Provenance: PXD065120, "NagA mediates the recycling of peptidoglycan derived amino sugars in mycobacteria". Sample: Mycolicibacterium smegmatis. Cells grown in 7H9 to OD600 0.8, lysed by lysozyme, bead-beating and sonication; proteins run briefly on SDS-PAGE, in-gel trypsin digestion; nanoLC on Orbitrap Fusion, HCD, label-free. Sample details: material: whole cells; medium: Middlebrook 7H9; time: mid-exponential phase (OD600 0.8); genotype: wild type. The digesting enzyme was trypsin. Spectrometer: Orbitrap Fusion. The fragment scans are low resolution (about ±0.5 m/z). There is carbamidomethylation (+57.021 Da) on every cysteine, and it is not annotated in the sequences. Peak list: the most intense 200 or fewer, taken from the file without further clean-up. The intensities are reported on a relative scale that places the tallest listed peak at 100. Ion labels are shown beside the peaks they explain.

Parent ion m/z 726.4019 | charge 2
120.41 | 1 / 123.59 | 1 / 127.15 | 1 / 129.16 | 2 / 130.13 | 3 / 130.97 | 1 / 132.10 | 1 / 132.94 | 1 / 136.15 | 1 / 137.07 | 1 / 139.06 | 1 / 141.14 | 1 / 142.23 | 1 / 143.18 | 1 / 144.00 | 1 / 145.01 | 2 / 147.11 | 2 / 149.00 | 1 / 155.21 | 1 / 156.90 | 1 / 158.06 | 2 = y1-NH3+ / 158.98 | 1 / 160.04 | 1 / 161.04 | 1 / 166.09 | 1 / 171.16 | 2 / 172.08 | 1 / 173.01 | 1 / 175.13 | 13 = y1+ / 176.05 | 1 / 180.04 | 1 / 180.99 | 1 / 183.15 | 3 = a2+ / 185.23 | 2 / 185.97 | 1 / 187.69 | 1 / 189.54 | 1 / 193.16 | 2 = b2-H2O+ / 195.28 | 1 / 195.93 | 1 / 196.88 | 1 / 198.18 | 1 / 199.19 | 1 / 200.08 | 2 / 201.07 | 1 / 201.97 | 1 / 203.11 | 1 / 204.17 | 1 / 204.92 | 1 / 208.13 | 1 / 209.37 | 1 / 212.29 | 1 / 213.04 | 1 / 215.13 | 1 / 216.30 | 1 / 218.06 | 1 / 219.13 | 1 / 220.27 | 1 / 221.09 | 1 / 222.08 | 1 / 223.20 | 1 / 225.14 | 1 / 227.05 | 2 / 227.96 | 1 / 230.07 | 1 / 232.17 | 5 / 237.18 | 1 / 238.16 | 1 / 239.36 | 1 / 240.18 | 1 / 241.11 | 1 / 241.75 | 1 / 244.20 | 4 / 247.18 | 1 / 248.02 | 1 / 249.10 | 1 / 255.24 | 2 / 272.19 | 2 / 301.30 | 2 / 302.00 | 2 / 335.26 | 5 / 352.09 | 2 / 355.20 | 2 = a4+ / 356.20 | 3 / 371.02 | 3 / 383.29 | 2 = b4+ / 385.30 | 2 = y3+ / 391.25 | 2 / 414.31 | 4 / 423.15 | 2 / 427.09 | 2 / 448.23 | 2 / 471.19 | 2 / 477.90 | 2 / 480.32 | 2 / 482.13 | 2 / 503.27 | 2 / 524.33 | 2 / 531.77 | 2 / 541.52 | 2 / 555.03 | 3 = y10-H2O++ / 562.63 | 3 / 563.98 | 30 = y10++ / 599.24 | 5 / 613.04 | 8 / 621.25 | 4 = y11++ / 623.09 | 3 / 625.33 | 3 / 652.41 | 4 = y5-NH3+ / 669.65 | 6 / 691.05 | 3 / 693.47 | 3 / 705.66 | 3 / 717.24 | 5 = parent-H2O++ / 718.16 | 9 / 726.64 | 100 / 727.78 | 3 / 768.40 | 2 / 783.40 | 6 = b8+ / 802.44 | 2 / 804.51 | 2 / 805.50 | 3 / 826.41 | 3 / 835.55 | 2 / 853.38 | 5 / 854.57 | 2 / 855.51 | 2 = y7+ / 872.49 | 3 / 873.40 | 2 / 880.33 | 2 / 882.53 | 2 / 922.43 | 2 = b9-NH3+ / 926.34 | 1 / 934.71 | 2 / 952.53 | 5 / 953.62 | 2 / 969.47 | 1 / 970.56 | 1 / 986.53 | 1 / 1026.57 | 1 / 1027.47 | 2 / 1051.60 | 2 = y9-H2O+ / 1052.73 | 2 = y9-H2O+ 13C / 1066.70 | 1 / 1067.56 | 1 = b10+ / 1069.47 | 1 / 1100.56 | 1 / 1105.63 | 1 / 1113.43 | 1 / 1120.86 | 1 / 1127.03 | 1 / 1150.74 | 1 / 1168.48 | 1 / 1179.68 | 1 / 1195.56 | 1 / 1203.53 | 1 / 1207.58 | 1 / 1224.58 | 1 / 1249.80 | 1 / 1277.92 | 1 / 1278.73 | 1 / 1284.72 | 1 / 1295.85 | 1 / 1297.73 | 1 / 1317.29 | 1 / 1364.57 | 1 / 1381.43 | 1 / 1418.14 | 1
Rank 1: LPDGTLADRQPLR
Confidence: almost certain, 99%
Modifications: none | Formula: C62H106N20O20 | Monoisotopic mass: 1450.7892 Da | Share of listed intensity explained: 21% | Bond coverage: 7 of 12 | Organism: Mycolicibacterium smegmatis | Neutral mass: 1450.789 Da